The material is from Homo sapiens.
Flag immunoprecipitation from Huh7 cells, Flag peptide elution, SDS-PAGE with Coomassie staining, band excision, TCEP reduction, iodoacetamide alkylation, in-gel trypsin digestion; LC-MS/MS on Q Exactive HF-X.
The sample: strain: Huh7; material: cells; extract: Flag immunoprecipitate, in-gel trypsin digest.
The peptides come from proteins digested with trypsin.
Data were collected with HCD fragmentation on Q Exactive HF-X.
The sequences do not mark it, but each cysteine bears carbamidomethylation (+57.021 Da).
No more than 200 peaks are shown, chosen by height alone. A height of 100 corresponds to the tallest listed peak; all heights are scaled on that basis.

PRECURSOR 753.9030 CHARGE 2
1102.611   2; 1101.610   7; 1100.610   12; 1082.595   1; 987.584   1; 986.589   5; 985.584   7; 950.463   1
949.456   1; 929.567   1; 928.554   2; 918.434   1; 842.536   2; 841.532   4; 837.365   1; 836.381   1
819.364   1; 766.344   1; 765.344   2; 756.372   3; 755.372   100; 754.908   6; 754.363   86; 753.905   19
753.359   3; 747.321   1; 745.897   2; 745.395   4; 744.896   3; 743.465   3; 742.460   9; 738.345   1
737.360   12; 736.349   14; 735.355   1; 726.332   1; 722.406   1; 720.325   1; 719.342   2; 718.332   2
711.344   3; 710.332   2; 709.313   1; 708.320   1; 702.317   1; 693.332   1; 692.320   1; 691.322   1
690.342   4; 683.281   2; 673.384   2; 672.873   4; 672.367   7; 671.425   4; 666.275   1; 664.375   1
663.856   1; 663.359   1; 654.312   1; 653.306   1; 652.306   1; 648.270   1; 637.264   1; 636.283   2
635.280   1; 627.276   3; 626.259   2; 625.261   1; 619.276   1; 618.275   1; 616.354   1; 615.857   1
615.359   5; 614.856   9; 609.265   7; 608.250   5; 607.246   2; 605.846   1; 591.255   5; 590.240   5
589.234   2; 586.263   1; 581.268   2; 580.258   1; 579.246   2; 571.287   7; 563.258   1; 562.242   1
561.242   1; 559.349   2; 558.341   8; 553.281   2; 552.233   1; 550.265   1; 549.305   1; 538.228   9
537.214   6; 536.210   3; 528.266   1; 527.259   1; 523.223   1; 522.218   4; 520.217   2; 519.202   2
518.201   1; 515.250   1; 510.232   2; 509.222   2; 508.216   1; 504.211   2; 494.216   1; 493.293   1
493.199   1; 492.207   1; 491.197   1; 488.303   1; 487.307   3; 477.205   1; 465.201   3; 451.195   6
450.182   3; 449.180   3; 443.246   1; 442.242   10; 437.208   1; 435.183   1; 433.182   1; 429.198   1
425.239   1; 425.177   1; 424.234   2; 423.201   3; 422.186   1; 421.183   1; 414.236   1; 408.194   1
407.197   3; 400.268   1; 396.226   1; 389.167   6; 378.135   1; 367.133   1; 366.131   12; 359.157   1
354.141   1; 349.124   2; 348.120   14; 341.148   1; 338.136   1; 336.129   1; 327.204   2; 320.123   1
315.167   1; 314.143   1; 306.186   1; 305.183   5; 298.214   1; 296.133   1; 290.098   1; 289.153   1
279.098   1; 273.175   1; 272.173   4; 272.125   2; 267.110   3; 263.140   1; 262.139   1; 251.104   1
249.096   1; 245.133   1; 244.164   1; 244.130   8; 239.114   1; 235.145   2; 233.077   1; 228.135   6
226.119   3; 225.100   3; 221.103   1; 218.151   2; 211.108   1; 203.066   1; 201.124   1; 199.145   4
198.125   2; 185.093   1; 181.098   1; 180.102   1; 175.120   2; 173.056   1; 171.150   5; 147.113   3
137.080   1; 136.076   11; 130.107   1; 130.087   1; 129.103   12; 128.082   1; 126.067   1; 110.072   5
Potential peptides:
#1 YN(deam)KDGSVAIASKPR [0.99]
Formula: C65H107N19O22; Theoretical neutral mass: 1505.7838 Da; Explained intensity: 27%; Cleavages seen: 13 of 13; From protein: Succinyl-CoA:3-ketoacid coenzyme A transferase 1, mitochondrial (OXCT1, P55809); Organism: Homo sapiens; Neutral mass: 1505.791 Da; Order taken from the database: none
Annotated peaks:
| m/z | ion |
|---|---|
| 175.120 | y1 |
| 272.173 | y2 |
| 400.268 | y3 |
| 487.307 | y4 |
| 558.341 | y5 |
| 671.425 | y6 |
| 742.460 | y7 |
| 841.532 | y8 |
| 928.554 | y9 |
| 985.584 | y10 |
| 493.293 | y10++ |
| 1100.610 | y11 |
| 614.856 | y12++ |
| 672.367 | y13++ |
| 279.098 | b2 |
| 407.197 | b3 |
| 522.218 | b4 |
| 579.246 | b5 |
| 666.275 | b6 |
| 765.344 | b7 |
| 836.381 | b8 |
| 949.456 | b9 |
| 1082.595 | y11-H2O |
| 605.846 | y12-H2O++ |
| 663.359 | y13-H2O++ |
| 504.211 | b4-H2O |
| 561.242 | b5-H2O |
| 648.270 | b6-H2O |
| 747.321 | b7-H2O |
| 819.364 | b8-NH3 |
| 251.104 | a2 |
| 744.896 | precursor-H2O++ |
| 745.395 | precursor-NH3++ |
| 753.905 | precursor++ |
| 226.119 | int. GSV-H2O |
| 244.130 | int. GSV |
| 315.167 | int. GSVA |
| 359.157 | int. N(deam)KD |
| 136.076 | Y immonium |
| 137.080 | Y immonium M+1 |
| 245.133 | int. GSV M+1 |
| 273.175 | y2 M+1 |
| 523.223 | b4 M+1 |
| 559.349 | y5 M+1 |
| 615.359 | y12++ M+1 |
| 615.857 | y12++ M+2 |
| 616.354 | y12++ M+3 |
| 663.856 | y13-H2O++ M+1 |
| 672.873 | y13++ M+1 |
| 743.465 | y7 M+1 |
| 745.897 | precursor-NH3++ M+1 |
| 766.344 | b7 M+1 |
| 842.536 | y8 M+1 |
| 950.463 | b9 M+1 |
| 986.589 | y10 M+1 |
| 987.584 | y10 M+2 |
| 1101.610 | y11 M+1 |
| 1102.611 | y11 M+2 |